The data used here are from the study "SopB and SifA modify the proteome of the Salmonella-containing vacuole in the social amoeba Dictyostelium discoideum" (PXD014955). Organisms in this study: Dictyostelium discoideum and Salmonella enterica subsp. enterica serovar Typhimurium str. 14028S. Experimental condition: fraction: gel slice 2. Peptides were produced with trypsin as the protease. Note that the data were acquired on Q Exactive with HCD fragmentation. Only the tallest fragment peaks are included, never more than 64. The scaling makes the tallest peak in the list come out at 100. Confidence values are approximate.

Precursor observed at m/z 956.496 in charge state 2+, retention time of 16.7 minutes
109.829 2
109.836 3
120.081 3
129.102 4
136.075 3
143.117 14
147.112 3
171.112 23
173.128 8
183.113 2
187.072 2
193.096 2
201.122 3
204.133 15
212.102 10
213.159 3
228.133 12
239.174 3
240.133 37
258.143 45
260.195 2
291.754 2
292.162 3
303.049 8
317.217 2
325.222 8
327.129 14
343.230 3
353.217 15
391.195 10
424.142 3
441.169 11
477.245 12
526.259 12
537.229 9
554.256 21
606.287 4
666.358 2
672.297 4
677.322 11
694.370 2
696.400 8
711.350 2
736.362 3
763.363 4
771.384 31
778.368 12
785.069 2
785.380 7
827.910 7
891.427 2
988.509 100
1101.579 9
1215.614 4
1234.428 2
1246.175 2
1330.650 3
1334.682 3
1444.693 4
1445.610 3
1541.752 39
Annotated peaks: 147.11 [y1 +K] | 204.13 [y2 +G] | 317.22 [y3 +I] | 477.25 [y4 +C[Carbamidomethyl]] | 606.29 [y5 +E] | 677.32 [y6 +A] | 778.37 [y7 +T] | 988.51 [y9 +PL] | 1101.58 [y10 +L] | 1215.61 [y11 +N] | 1330.65 [y12 +D] | 1444.69 [y13 +N] | 1541.75 [y14 +P] | 771.38 [y14^2] | 827.91 [y15^2 +L] | 171.11 [b2 +AV] | 258.14 [b3 +S] | 129.10 [y1-18] | 240.13 [b3-18] | 353.22 [b4-18] | 143.12 [a2] | 173.13 [internal SL-28] | 183.11 [internal SL-18] | 201.12 [internal SL] | 212.10 [internal PN] | 228.13 [internal NL] | 327.13 [internal PND] | 441.17 [internal PNDN] | 554.26 [internal PNDNL] | 672.30 [internal PLTAEC[Carbamidomethyl]]
Possible sequences: {"AVSLPNDNLPLTAEC[Carbamidomethyl]IGK": "99%"}
Molecular formula: C82H138N22O28S
Calculated mass: 1910.9772 Da
Cleavages seen: 15 of 17
Protein: J domain-containing protein (dnajc13, Q54LZ3)
Protein's organism: Dictyostelium discoideum
Observed mass: 1910.977 Da
Order not shown by the fragments: A1-V2, P10-L11